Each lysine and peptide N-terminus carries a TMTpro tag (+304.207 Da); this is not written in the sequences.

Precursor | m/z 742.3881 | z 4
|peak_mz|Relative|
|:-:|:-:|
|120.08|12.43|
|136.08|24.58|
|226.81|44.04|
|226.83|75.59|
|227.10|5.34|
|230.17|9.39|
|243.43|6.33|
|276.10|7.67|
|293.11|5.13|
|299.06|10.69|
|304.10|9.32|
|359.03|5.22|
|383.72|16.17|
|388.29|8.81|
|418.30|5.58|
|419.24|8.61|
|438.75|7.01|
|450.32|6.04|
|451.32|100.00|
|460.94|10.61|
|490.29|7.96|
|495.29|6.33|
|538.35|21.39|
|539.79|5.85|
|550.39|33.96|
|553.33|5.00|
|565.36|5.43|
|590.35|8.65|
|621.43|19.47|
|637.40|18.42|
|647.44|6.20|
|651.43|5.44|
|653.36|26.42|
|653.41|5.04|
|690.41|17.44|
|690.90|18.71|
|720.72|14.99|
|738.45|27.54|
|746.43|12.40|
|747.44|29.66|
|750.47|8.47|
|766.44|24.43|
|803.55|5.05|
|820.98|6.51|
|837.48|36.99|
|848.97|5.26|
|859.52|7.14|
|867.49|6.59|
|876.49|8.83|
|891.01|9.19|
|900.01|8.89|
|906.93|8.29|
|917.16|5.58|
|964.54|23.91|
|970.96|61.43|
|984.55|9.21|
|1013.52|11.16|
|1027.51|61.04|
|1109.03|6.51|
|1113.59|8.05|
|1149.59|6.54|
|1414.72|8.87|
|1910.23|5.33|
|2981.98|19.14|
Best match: LSANWMAAAGHPGEDAGLYEAVK
P(correct): 99%
Formula: C120[13C]14H206N30[15N]4O39S | Mass error: -0.7 ppm | Backbone bonds with an ion: 12 of 22 | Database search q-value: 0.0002
Explained peaks:
y1: 451.32
y2: 550.39
y3: 621.43
y4: 750.47
b1: 418.30
b4: 690.41
b5: 876.49
b8: 1149.59
b11: 1414.72
b15²⁺: 906.93
b17²⁺: 970.96
b18²⁺: 1027.51
b19²⁺: 1109.03
Imm-Y: 136.08
Probable second peptide in the scan: NAYIAFEM(ox)PETWK (3+), giving b2 490.29, y2 637.40, b3 653.36, y3 738.45, b4 766.44, b5 837.48, y4 867.49, y5 964.54, b6 984.55, b7 1113.59

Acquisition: Digested with trypsin. Instrument | Orbitrap Fusion Lumos.